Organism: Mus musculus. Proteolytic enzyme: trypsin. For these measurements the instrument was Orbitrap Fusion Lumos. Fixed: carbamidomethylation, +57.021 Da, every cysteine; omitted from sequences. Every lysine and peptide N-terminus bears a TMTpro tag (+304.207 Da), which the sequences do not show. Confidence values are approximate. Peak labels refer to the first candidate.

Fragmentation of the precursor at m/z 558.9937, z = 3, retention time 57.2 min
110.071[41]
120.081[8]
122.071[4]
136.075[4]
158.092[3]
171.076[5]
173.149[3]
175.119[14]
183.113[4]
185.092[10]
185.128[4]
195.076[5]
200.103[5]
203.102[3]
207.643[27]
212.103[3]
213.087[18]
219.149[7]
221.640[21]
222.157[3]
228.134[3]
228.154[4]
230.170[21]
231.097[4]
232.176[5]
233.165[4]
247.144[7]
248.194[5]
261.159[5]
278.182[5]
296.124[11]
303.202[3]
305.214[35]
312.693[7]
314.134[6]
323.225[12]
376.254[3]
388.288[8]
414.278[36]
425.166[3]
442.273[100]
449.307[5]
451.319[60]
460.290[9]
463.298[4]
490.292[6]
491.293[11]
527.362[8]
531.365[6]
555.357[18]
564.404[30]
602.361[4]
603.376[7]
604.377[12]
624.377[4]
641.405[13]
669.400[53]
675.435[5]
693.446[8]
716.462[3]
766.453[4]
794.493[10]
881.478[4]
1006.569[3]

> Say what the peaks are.
imm H = 110.071, PD-CO internal = 185.092, TE-CO internal = 203.102, NP internal = 212.103, PD internal = 213.087, b1++ = 221.640, LN internal = 228.134, TE internal = 231.097, b2++ = 278.182, PDT-H2O internal = 296.124, tag ion = 305.214, PDT internal = 314.134, a1 = 414.278, b1 = 442.273, y1 = 451.319, a2 = 527.362, b2 = 555.357, y2 = 564.404, a3 = 641.405, b3 = 669.400, y3-H2O = 675.435, y3 = 693.446, b4 = 766.453, y4 = 794.493, b5 = 881.478, y6 = 1006.569

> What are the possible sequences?
HLNPDTELK, 99%

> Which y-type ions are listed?
y1, y2, y3, y4 and y6.